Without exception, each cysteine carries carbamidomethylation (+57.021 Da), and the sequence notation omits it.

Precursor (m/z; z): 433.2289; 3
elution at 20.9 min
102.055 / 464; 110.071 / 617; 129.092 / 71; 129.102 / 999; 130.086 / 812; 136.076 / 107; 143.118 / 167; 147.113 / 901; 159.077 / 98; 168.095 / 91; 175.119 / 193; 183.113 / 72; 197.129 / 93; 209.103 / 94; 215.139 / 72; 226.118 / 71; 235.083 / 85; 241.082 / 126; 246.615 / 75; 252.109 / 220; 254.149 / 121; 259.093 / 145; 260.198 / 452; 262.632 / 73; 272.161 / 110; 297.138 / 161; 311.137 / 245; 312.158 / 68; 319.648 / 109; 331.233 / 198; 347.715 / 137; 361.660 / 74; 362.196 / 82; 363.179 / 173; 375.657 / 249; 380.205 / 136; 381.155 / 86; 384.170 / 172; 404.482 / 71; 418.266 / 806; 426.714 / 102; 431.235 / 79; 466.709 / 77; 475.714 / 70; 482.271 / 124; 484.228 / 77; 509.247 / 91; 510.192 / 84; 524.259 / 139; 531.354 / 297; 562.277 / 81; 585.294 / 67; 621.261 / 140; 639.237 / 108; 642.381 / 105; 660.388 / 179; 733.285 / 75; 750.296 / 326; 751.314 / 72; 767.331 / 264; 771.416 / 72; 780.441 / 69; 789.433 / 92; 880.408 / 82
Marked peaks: [(129.102, "y1-18"), (147.113, "y1"), (130.086, "y1-17"), (418.266, "y4"), (110.071, "Imm-H"), (102.055, "Imm-E"), (260.198, "y2"), (531.354, "y5"), (767.331, "b6"), (375.657, "b6-17^2"), (311.137, "b5-17^2"), (252.109, "int. NH"), (331.233, "y3"), (660.388, "y6"), (363.179, "b3-17"), (384.170, "b6^2"), (259.093, "int. EE"), (621.261, "b5-17"), (380.205, "b3"), (241.082, "int. EE-18"), (254.149, "int. ISA-18"), (272.161, "int. ISA"), (319.648, "b5^2"), (642.381, "y6-18"), (159.077, "int. SA"), (789.433, "y7"), (509.247, "b4"), (510.192, "int. NHEE"), (880.408, "b7"), (362.196, "b3-18"), (484.228, "b8^2"), (246.615, "b4-17^2"), (226.118, "b2-17"), (475.714, "b8-17^2"), (585.294, "y10^2")]
Peptide call: KNHEEEISALK
Confidence in the match: confident
Modifications: none
Chemical formula: C55H92N16O20
Calculated mass: 1296.6674 Da
Precursor mass error: -1.9 ppm
Share of listed intensity explained: 75%
Measured neutral mass: 1296.665 Da

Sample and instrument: The sample derives from Sus scrofa domesticus. The peptides result from digestion with trypsin. Acquisition: HCD on Q Exactive HF.